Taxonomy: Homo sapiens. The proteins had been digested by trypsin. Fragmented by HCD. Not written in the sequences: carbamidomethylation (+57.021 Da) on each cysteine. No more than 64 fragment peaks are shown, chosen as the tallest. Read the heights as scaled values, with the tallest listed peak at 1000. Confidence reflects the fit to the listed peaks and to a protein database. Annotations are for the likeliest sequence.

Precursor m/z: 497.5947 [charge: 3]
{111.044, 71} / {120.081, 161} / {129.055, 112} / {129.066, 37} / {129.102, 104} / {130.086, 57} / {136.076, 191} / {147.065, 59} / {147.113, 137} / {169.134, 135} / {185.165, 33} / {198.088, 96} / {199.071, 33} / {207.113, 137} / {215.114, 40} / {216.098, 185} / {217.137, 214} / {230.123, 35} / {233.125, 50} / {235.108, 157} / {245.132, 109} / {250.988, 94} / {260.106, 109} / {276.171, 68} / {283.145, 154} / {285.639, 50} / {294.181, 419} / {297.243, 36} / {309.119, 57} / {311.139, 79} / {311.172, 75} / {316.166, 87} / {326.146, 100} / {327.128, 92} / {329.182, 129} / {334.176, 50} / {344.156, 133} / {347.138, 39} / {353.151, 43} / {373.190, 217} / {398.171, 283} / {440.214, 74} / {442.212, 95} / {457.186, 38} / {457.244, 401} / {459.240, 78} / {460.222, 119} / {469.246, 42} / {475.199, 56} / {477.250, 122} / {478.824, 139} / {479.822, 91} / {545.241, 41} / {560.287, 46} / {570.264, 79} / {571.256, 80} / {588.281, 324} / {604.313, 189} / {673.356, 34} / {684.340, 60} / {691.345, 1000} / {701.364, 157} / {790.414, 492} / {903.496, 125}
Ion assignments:
m/z 147.113: y1 +K
m/z 294.181: y2 +F
m/z 457.244: y3 +Y
m/z 604.313: y4 +F
m/z 691.345: y5 +S
m/z 790.414: y6 +V
m/z 903.496: y7 +I
m/z 245.132: b2 +IM
m/z 373.190: b3 +Q
m/z 460.222: b4 +S
m/z 588.281: b5 +Q
m/z 701.364: b6 +I
m/z 129.102: y1-18
m/z 130.086: y1-17
m/z 276.171: y2-18
m/z 440.214: y3-17
m/z 442.212: b4-18
m/z 571.256: b5-17
m/z 684.340: b6-17
m/z 217.137: a2
m/z 560.287: a5
m/z 198.088: int(QS-18)
m/z 207.113: int(SF-28)
m/z 216.098: int(QS)
m/z 235.108: int(SF)
m/z 260.106: int(MQ)
m/z 283.145: int(FY-28)
m/z 311.139: int(FY)
m/z 311.172: int(SQI-18)
m/z 316.166: int(VSF-18)
m/z 326.146: int(QSQ-18)
m/z 329.182: int(SQI)
m/z 334.176: int(VSF)
m/z 344.156: int(QSQ)
m/z 347.138: int(MQS)
m/z 398.171: int(SFY)
m/z 475.199: int(MQSQ)
m/z 545.241: int(SFYF)
m/z 120.081: Imm-F
m/z 136.076: Imm-Y
Proposed peptide: IMQSQIVSFYFK
Certainty: 99%
Modifications: none
Calculated mass: 1489.7639 Da
Precursor error: -1.1 ppm
Bond coverage: 10 of 11
Protein match: Interferon gamma (IFNG, P01579)